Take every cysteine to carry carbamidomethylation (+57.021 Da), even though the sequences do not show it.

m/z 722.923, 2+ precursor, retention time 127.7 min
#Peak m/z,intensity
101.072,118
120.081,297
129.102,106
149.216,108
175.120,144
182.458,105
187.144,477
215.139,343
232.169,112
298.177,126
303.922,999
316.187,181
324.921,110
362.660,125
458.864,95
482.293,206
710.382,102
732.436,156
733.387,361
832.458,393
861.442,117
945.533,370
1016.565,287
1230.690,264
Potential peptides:
- TLTLALVWQLMR (firm)
Backbone bonds with an ion: 7 of 11
Observed mass: 1443.831 Da
Assignments: 187.144 (a2) | 832.458 (y6) | 945.533 (y7) | 733.387 (y5) | 215.139 (b2) | 1016.565 (y8) | 1230.690 (y10) | 482.293 (b5-H2O) | 316.187 (b3) | 175.120 (y1) | 298.177 (b3-H2O) | 101.072 (imm. Q)

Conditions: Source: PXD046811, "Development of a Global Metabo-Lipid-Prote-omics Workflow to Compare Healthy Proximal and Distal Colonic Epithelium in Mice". Sample origin: Mus musculus. Experimental condition: genotype: wild type; health: healthy. Digestion enzyme: trypsin. Instrument: Q Exactive HF-X, HCD.